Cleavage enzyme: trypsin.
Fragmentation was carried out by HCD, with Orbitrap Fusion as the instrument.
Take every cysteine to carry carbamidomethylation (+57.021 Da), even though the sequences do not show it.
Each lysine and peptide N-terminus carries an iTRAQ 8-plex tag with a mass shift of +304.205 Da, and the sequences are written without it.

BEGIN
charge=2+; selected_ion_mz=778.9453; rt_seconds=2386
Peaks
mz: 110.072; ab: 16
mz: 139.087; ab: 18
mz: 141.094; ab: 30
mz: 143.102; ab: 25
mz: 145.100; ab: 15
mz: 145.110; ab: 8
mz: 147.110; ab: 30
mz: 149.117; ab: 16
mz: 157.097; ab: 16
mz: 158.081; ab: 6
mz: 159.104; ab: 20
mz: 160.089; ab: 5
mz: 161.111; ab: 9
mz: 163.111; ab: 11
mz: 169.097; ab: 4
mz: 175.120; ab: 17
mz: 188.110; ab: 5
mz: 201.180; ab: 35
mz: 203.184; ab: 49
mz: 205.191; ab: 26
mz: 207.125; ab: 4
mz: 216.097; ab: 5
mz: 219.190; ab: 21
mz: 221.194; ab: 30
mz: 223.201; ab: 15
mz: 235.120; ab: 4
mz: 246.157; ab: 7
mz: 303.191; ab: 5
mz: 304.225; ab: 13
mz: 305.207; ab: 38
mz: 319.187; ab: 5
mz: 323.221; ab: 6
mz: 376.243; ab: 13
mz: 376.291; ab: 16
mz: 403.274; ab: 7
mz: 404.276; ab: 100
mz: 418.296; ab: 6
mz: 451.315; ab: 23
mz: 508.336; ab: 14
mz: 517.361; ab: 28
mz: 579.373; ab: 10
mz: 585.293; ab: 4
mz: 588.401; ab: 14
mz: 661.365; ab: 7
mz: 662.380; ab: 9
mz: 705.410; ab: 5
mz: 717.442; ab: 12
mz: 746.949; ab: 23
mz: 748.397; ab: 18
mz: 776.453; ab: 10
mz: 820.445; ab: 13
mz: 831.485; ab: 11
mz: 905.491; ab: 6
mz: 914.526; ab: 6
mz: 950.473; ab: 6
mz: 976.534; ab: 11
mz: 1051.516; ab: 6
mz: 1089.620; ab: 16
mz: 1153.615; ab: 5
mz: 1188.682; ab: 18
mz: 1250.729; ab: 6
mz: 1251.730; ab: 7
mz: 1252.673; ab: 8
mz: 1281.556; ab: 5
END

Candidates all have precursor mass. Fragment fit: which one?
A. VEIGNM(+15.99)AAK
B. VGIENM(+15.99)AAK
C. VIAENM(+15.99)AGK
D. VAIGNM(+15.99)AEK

C - VIAENM(+15.99)AGK. Matched b and y ions per candidate: 3 for A, 3 for B, 9 for C and 4 for D.

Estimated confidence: secure, 99%
Fragment assignments: 451.32 -> y1, 508.34 -> y2, 579.37 -> y3, 1153.62 -> y8, 404.28 -> b1, 517.36 -> b2, 588.40 -> b3, 717.44 -> b4, 831.49 -> b5, 776.45 -> y5-CH4SO, 905.49 -> y6-CH4SO, 976.53 -> y7-CH4SO, 1089.62 -> y8-CH4SO, 746.95 -> precursor-CH4SO 2+